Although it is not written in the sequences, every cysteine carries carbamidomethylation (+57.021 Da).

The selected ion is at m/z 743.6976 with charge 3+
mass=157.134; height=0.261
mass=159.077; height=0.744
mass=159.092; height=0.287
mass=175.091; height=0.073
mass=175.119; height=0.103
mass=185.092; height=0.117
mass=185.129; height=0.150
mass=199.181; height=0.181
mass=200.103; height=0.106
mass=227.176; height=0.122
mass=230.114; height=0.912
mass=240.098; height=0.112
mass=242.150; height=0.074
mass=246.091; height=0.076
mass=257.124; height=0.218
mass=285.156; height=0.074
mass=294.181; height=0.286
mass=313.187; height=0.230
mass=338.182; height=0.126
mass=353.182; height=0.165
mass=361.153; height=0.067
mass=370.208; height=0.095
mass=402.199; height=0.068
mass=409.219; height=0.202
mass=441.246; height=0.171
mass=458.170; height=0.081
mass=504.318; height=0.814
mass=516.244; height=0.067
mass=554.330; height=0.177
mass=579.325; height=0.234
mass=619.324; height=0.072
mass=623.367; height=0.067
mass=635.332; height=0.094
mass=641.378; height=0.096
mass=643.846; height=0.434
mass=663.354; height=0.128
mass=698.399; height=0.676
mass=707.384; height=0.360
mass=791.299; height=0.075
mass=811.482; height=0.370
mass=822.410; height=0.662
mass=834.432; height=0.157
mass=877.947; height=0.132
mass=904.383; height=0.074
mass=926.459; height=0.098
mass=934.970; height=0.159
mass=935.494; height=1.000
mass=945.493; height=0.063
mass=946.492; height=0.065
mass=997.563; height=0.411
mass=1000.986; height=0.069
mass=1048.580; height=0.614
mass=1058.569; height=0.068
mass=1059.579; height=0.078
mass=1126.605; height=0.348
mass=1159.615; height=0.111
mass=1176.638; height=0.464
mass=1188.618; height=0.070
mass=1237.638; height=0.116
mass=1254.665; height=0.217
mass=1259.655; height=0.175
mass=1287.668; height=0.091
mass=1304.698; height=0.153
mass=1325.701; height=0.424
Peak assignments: 294.181 -> y2 +FK; 504.318 -> y4 +PI; 641.378 -> y5 +H; 698.399 -> y6 +G; 811.482 -> y7 +I; 997.563 -> y8 +W; 1126.605 -> y9 +E; 1254.665 -> y10 +Q; 1325.701 -> y11 +A; 663.354 -> y11(2+); 834.432 -> y15(2+); 877.947 -> y16(2+) +S; 934.970 -> y17(2+) +N; 159.077 -> b2 +TG; 230.114 -> b3 +A; 361.153 -> b4 +M; 791.299 -> b9; 904.383 -> b10 +I; 1237.638 -> y10-NH3; 619.324 -> y10-NH3(2+); 926.459 -> y17-NH3(2+); 458.170 -> b5-NH3; 157.134 -> int(IA-CO); 185.129 -> int(IA); 200.103 -> int(AQ); 242.150 -> int(GIA); 246.091 -> int(MN); 313.187 -> int(IAQ); 370.208 -> int(GIAQ); 159.092 -> immonium W
Rank 1: TGAMNSGDGIAQEWIGHPIFK - high, 99%
Chemical formula: C99H149N27O30S | Monoisotopic mass: 2228.0684 Da | Error: +1.1 ppm | Explained intensity: 53% | Cleavages seen: 15 of 20 | Precursor neutral mass: 2228.071 Da | Order taken from the database: T1-G2, G7-G9, P18-I19, F20-K21

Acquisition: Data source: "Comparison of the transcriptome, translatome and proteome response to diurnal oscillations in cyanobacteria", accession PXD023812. Species: Synechocystis sp. PCC 6803 substr. GT-I. Recorded for this sample: strain: PCC 6803 substrain GT-I; material: cells; medium: BG-11; setting: turbidostat photobioreactor, artificial day-night light regime, 7% CO2. Peptides were generated by digestion with trypsin. Measured on Q Exactive HF (HCD).